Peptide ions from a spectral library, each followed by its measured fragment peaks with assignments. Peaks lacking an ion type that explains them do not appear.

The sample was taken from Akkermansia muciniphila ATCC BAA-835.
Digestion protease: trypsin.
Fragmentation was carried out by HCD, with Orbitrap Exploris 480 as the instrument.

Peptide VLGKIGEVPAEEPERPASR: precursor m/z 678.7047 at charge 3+
171.113 6 internal LG
175.119 5 y1
185.165 15 a2
186.123 37 internal GK
213.160 8 b2
229.118 5 internal EV
270.181 8 b3
299.208 9 internal LGK
300.155 3 internal IGE
398.276 8 b4
399.223 11 internal IGEV
406.722 8 y7 2+
430.241 3 y4
471.243 9 y8 2+
493.348 4 b5-H2O
511.360 15 b5
588.980 7 y16 3+
607.986 19 y17 3+
611.298 4 y11-NH3 2+
619.809 28 y11 2+
645.681 9 y18 3+
669.343 18 y12 2+
733.863 9 y13 2+
762.376 100 y14 2+
795.417 3 y7-NH3
818.918 80 y15 2+
882.969 4 y16 2+
911.477 32 y17 2+
P(correct): 99%

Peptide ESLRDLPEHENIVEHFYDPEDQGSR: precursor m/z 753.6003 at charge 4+
110.071 80 Imm-H
120.081 29 Imm-F
394.681 23 y7 2+
447.232 23 y4
539.270 17 b9 2+
600.295 39 b15 3+
603.790 17 b10 2+
649.318 15 b16 3+
660.811 24 b11 2+
691.304 12 y6
714.376 12 b6
717.355 20 b12 2+
742.014 46 b18 3+
749.349 16 p-NH3 4+
749.600 13 p-NH3 4+ isotope
766.889 12 b13 2+
788.353 100 y7
831.407 55 b14 2+
899.942 17 b15 2+
903.386 38 y8
940.474 26 b8
1066.437 31 y9
P(correct): 99%